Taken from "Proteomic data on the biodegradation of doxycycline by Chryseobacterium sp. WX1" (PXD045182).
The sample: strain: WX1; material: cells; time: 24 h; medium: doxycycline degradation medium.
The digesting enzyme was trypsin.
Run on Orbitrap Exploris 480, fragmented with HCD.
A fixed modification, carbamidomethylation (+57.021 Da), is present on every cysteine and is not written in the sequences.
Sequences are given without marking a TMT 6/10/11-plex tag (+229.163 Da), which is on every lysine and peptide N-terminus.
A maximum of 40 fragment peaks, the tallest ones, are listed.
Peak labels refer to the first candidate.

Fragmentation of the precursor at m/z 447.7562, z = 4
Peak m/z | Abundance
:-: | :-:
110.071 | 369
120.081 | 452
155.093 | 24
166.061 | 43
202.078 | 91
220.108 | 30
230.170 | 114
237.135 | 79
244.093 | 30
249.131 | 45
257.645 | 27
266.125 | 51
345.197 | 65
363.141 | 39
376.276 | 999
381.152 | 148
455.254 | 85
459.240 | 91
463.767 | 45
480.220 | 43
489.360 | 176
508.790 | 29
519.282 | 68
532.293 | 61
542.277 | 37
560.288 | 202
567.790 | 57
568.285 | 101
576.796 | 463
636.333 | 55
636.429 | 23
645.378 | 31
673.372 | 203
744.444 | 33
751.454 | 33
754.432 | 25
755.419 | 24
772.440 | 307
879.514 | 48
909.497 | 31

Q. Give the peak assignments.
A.
ion	m/z
y1	376.276
y2	489.360
y3	636.429
y4	751.454
y5	879.514
y6^2+	508.790
b1	345.197
b2	459.240
b3	560.288
b4	673.372
b5	772.440
b6	909.497
b6^2+	455.254
b7^2+	519.282
b8^2+	576.796
b3-H2O	542.277
b5-H2O	754.432
b5-NH3	755.419
b8-H2O^2+	567.790
b8-NH3^2+	568.285
a3	532.293
a4	645.378
a5	744.444
internal VH	237.135
internal QD	244.093
internal HQ	266.125
internal HQD	381.152
internal VHQD	480.220
imm H	110.071
imm F	120.081
tag ion	230.170

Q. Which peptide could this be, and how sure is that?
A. DNTLVHQDFIK
Posterior probability: 99%

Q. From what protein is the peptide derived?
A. Elongation factor Ts (tsf, A0A1Z3W582, Chryseobacterium indologenes), residues 237 to 247 (not unique: other genes encoding it, 1).